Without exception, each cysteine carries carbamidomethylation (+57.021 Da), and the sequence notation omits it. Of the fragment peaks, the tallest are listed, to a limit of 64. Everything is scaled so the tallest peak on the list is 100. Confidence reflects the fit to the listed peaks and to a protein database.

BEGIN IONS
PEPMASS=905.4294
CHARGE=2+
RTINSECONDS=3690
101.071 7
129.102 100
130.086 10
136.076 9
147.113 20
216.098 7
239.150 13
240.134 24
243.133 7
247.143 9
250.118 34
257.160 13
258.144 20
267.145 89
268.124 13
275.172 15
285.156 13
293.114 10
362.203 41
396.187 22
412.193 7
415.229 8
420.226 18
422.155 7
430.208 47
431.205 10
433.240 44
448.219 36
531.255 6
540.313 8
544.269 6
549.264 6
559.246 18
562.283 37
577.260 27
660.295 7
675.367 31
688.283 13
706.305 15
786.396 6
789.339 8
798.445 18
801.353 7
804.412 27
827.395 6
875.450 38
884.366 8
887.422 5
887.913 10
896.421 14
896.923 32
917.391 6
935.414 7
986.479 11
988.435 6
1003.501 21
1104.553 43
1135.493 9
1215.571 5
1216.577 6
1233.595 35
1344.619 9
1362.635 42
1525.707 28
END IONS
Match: [Formyl]-QKYEETQAELEASQK
Confidence in the match: uncertain
Alternative assignments: QK[Formyl]YEETQAELEASQK [uncertain]
The site of the modification is ambiguous.
Source protein: Myosin-4 (Myh4, Q5SX39); Protein's organism: Mus musculus
Explained peaks for the leading candidate:
101.07 immonium Q
129.10 y1-H2O
130.09 y1-NH3
136.08 immonium Y
147.11 y1
216.10 int(SQ)
243.13 int(EL)
257.16 a2
258.14 y2-NH3
267.15 b2-H2O
275.17 y2
285.16 b2
293.11 int(YE)
362.20 y3
415.23 y4-H2O
420.23 a3
422.16 int(YEE)
430.21 b3-H2O
433.24 y4
448.22 b3
544.27 y5-H2O
549.26 a4
559.25 b4-H2O
562.28 y5
577.26 b4
675.37 y6
706.31 b5
786.40 y7-H2O
789.34 b6-H2O
804.41 y7
827.40 y14++
875.45 y8
896.42 p-H2O++
896.92 p-NH3++
917.39 b7-H2O
935.41 b7
986.48 y9-NH3
988.44 b8-H2O
1003.50 y9
1104.55 y10
1135.49 b9
1216.58 y11-NH3
1233.60 y11
1344.62 y12-H2O
1362.64 y12
1525.71 y13

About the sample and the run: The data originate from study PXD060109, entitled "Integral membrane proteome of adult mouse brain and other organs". The specimen is from Mus musculus. Conditions of this sample: genotype: wild type; material: skeletal muscle; extract: integral membrane fraction (carbonate-extracted); time: adult. Proteolysis was carried out with trypsin.